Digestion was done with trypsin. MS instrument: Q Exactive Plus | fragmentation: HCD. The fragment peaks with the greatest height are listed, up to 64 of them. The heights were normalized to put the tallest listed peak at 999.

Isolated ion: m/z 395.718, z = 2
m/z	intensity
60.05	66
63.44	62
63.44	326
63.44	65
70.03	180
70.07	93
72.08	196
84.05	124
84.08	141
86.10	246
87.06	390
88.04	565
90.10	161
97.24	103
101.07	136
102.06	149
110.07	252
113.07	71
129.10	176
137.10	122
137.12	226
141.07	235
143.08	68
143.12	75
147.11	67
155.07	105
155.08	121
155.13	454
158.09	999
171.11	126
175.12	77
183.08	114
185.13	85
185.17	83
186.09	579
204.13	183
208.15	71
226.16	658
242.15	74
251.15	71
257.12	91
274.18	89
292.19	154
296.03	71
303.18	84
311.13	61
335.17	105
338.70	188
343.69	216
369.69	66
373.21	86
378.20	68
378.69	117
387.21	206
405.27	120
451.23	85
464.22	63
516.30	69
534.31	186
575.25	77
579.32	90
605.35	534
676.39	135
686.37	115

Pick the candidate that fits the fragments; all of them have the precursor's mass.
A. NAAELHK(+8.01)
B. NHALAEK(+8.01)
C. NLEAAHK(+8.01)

A

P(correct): 0.99
Fragment matches: 84.05 imm. E-18, 86.10 imm. L/I, 87.06 a1, 102.06 imm. E, 110.07 imm. H, 137.12 y1-18, 143.08 internal AA, 155.13 y1, 158.09 a2, 186.09 b2, 251.15 internal LH, 257.12 b3, 274.18 y2-18, 292.19 y2, 303.18 y5^2+, 338.70 y6^2+, 387.21 prec-17^2+, 405.27 y3, 451.23 internal AELH, 516.30 y4-18, 534.31 y4, 605.35 y5, 676.39 y6